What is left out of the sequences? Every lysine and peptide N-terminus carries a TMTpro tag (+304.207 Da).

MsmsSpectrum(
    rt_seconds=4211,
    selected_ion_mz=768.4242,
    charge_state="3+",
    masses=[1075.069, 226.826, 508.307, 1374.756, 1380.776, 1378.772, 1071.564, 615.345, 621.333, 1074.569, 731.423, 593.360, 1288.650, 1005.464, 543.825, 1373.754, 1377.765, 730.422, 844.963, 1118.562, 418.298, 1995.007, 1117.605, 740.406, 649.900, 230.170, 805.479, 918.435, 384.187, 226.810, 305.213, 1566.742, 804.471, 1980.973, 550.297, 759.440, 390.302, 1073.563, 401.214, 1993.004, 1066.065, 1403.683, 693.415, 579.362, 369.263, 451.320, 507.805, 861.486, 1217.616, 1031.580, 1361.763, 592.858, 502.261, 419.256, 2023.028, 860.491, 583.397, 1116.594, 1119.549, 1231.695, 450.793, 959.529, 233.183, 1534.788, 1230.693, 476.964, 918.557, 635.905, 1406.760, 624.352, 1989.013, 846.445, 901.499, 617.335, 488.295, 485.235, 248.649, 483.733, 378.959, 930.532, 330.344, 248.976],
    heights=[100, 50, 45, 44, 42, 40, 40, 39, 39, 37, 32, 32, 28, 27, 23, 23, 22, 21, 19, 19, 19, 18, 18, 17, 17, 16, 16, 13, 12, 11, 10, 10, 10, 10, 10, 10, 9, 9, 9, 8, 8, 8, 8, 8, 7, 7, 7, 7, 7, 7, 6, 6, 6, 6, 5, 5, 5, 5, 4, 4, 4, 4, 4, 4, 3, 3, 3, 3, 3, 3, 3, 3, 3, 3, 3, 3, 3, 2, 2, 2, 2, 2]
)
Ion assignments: intact tag = 305.213, b1^2+ = 369.263, y3-NH3 = 384.187, y3 = 401.214, b2^2+ = 450.793, y4-NH3 = 485.235, y4 = 502.261, b3^2+ = 508.307, b4^2+ = 543.825, b5^2+ = 593.360, y5 = 615.345, b6^2+ = 649.900, b7^2+ = 693.415, b10^2+ = 844.963, b11^2+ = 901.499, y8 = 918.435, y9 = 1005.464, y10 = 1118.562, y11 = 1217.616, y12 = 1288.650, y13 = 1403.683, y14 = 1566.742
Candidate sequences:
- KYDAVISGMDITPER - 99%
Modifications: only the fixed ones
Molecular formula: C89[13C]14H169N21[15N]4O31S
Monoisotopic mass: 2302.2488 Da
Cleavages seen: 10 of 14
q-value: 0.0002
Measured neutral mass: 2302.251 Da
Residues whose order the peaks leave open: G8-D10, P13-R15

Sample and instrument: Protease for the digest: trypsin. The instrument was Orbitrap Fusion Lumos.